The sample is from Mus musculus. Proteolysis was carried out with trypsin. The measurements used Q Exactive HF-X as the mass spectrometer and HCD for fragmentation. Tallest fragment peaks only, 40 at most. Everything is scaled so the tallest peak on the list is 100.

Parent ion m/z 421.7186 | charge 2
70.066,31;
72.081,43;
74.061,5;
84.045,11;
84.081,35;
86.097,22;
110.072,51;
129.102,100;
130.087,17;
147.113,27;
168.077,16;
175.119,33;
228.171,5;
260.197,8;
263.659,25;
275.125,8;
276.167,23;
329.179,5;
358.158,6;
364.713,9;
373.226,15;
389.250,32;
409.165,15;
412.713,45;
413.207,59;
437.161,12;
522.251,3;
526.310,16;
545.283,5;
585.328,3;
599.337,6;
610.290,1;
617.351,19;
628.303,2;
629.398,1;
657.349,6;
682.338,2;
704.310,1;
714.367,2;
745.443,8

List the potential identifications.
QGMHLTR
Estimated confidence: 99%
Next best: none in contention

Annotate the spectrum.
175.119 is y1+, 276.167 is y2+, 389.250 is y3+, 526.310 is y4+, 263.659 is y4++, 657.349 is y5+, 329.179 is y5++, 714.367 is y6+, 168.077 is b2-H2O+, 437.161 is b4-NH3+, 412.713 is precursor-H2O++, 413.207 is precursor-NH3++, 74.061 is immonium T, 84.045 is immonium Q-NH3, 86.097 is immonium L/I, 110.072 is immonium H